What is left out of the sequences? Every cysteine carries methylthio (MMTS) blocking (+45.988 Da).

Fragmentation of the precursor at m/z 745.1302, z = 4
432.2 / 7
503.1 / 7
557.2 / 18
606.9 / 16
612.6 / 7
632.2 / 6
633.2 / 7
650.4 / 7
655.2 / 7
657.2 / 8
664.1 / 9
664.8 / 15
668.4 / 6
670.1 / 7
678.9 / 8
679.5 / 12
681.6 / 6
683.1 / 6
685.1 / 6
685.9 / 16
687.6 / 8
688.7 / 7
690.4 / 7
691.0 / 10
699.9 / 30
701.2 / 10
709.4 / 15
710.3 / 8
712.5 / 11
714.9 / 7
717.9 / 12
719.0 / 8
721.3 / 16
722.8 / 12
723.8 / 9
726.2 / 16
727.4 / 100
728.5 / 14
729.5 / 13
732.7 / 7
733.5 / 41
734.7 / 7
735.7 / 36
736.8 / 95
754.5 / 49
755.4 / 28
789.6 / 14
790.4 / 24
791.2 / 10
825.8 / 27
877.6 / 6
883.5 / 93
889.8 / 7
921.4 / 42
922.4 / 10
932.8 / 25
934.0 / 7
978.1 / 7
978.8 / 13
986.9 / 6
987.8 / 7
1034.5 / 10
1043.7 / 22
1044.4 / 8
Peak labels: {"557.2": "b(10)++", "633.2": "y(5)", "657.2": "b(6)", "691.0": "b(13)-H2O++", "699.9": "b(13)++", "735.7": "b(14)++", "736.8": "y(20)+++", "790.4": "y(14)++", "883.5": "y(16)++", "921.4": "y(25)+++"}
Hits:
1. SQLGDRLN(+0.98)VEVDAAPTVDLNHVLN(+0.98)ETR (unlikely, 25%)
2. SQLGDRLN(+0.98)VEVDAAPTVDLNHVLNETR selected as M+1 (unlikely, 20%)
3. SQ(+0.98)LGDRLNVEVDAAPTVDLNHVLN(+0.98)ETR (unlikely, 15%)
4. SQLGDRLN(+0.98)VEVDAAPTVDLN(+0.98)HVLNETR (unlikely, 10%)
Observed mass: 2976.492 Da

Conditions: The study covers Caenorhabditis elegans and Homo sapiens. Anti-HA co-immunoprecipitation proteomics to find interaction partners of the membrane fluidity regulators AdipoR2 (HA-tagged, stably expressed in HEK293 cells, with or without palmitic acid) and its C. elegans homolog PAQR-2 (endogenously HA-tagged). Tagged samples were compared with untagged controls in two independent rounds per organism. Sample conditions: material: whole worms; genotype: HA::PAQR-2 (endogenous tag); extract: anti-HA immunoprecipitate; method: Orbitrap Fusion, CID ion trap. Protein digestion was performed with trypsin. The data were collected using CID fragmentation. Low-resolution MS/MS; allow 0.5 m/z on fragment masses.